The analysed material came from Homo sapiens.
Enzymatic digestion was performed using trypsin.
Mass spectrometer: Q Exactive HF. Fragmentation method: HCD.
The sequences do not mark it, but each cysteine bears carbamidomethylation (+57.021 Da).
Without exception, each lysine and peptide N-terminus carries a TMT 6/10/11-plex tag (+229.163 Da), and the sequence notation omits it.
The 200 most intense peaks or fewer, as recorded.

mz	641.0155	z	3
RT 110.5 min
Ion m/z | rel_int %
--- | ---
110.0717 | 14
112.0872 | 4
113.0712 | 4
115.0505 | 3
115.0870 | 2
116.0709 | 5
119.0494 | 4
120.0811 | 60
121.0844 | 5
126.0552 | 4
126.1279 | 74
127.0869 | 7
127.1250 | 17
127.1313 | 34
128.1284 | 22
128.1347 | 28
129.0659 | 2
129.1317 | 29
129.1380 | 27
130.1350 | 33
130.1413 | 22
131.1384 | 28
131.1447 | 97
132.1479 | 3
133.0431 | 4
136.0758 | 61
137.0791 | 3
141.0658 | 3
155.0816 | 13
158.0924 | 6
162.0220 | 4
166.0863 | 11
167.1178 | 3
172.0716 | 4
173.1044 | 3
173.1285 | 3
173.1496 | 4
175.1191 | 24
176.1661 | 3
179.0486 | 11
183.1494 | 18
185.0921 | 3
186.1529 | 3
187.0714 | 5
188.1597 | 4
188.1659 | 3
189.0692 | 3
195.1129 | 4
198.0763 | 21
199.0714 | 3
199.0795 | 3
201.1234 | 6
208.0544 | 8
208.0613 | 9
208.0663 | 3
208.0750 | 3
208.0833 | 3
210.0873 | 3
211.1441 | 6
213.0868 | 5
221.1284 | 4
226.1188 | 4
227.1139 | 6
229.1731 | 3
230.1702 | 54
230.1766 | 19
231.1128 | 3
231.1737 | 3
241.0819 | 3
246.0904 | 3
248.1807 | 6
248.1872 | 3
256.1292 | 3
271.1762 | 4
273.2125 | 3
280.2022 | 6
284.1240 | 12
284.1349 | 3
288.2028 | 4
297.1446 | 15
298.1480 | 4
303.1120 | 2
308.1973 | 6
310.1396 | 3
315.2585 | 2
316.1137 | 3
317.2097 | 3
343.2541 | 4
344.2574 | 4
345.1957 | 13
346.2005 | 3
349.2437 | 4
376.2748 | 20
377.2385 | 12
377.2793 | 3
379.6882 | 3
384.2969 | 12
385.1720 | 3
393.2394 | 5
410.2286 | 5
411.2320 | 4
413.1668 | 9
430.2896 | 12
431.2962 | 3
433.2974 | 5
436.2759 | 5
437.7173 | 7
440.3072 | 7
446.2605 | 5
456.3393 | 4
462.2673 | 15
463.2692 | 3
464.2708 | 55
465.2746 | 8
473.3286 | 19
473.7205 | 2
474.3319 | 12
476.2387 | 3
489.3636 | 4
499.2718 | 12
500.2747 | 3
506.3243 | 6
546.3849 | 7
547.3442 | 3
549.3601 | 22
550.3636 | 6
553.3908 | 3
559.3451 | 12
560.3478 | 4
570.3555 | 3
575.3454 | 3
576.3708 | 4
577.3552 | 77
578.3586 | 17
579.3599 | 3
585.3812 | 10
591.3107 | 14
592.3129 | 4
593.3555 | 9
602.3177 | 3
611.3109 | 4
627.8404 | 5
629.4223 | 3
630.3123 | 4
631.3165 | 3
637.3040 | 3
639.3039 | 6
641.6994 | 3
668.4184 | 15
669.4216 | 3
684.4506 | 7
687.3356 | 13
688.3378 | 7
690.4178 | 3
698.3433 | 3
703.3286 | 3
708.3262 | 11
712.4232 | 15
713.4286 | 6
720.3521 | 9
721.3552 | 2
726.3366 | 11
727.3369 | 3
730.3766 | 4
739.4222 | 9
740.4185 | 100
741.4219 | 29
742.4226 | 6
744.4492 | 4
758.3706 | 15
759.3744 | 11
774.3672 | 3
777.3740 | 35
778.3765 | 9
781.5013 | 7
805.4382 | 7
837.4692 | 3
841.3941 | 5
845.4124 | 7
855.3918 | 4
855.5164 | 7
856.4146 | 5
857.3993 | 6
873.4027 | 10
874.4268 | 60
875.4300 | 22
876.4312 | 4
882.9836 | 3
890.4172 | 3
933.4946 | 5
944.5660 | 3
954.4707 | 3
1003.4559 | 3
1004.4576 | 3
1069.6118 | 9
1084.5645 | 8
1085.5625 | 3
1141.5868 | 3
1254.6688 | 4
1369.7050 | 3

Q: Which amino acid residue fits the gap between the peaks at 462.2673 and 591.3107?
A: The observed gap, 129.0434, agrees with the residue mass of glutamate (E), 129.0426.

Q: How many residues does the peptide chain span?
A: 15 residues.

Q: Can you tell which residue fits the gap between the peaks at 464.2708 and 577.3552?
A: Observed difference: 113.0844. Matching residue: leucine or isoleucine (L/I). Residue mass: 113.0841.

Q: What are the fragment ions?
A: y1 +R = 175.12 | y2 +L = 288.20 | y4 +SS = 462.27 | y5 +E = 591.31 | y6 +E = 720.35 | y7 +G = 777.37 | y8 +P = 874.43 | y8^2 = 437.72 | y10 +PI = 1084.56 | b1 +F = 377.24 | b2 +S = 464.27 | b3 +I = 577.36 | b4 +Y = 740.42 | b5 +P = 837.47 | y1-NH3 = 158.09 | y2-NH3 = 271.18 | y6-NH3 = 703.33 | y8-H2O = 856.41 | y8-NH3 = 857.40 | b2-H2O = 446.26 | b3-H2O = 559.35 | a1 = 349.24 | a2 = 436.28 | a3 = 549.36 | a4 = 712.42 | int(PG-CO) = 127.09 | int(PG) = 155.08 | int(PP-CO) = 167.12 | int(SI-CO) = 173.13 | int(PI-CO) = 183.15 | int(GE) = 187.07 | int(PP) = 195.11 | int(SI) = 201.12 | int(PI) = 211.14 | int(PGE) = 284.12 | int(PPI) = 308.20 | int(GEE) = 316.11 | int(PGEE) = 413.17 | immonium R-NH3 = 112.09 | immonium F = 120.08 | immonium Y = 136.08 | whole tag = 230.17 | reporter ion = 126.13 | reporter ion = 127.13 | reporter ion = 127.13 | reporter ion = 128.13 | reporter ion = 128.13 | reporter ion = 129.13 | reporter ion = 129.14 | reporter ion = 130.14 | reporter ion = 130.14 | reporter ion = 131.14 | reporter ion = 131.14 | immonium F isotope = 121.08 | reporter ion isotope = 132.15 | immonium Y isotope = 137.08 | whole tag isotope = 231.17 | y4 isotope = 463.27 | b2 isotope = 465.27 | a3 isotope = 550.36 | b3-H2O isotope = 560.35 | b3 isotope = 578.36 | b3 2nd isotope = 579.36 | y5 isotope = 592.31 | a4 isotope = 713.43 | y6 isotope = 721.36 | b4 isotope = 741.42 | b4 2nd isotope = 742.42 | y7 isotope = 778.38 | y8 isotope = 875.43 | y8 2nd isotope = 876.43 | y10 isotope = 1085.56

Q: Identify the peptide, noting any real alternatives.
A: FSIYPPIPGEESSLR 99%

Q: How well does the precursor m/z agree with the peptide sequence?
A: The theoretical m/z is 641.0138, which gives an error of +2.7 ppm.

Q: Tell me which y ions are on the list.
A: y1, y2, y4, y5, y6, y7, y8 and y10.